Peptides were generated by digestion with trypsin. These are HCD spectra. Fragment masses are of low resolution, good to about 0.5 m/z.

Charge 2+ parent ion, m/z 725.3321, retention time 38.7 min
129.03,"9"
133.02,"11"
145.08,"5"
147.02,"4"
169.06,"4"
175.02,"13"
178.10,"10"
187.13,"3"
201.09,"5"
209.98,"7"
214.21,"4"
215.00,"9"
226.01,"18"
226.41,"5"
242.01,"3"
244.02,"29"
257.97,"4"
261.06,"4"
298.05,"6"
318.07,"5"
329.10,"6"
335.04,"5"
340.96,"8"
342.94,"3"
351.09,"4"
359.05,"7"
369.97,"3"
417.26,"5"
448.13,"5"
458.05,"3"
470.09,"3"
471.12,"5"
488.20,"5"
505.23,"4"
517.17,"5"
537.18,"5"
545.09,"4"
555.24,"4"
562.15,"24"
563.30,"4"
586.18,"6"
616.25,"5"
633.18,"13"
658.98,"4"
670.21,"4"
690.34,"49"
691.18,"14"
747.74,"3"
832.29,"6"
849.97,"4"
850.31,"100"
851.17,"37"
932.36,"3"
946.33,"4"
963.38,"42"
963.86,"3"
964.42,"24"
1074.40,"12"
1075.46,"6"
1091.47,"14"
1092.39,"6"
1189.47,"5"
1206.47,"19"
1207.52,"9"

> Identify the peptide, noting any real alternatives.
GSVDQLC[+57.0215]GAGGLC[+57.0215]R - 0.99

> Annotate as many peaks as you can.
145.08 = b2; 175.02 = y1; 226.01 = b3-H2O; 244.02 = b3; 318.07 = y2-NH3; 335.04 = y2; 359.05 = b4; 448.13 = y3; 470.09 = b5-NH3; 488.20 = y4-NH3; 505.23 = y4; 545.09 = y5-NH3; 562.15 = y5; 563.30 = y5 isotope; 616.25 = y6-NH3; 633.18 = y6; 690.34 = y7; 691.18 = y7 isotope; 832.29 = y8-H2O; 850.31 = y8; 851.17 = y8 isotope; 946.33 = y9-NH3; 963.38 = y9; 1074.40 = y10-NH3; 1075.46 = y10-NH3 isotope; 1091.47 = y10; 1092.39 = y10 isotope; 1189.47 = y11-NH3; 1206.47 = y11; 1207.52 = y11 isotope

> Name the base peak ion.
Identity of m/z 850.31: y8 - the last 8 residues (CGAGGLCR), charge 1+.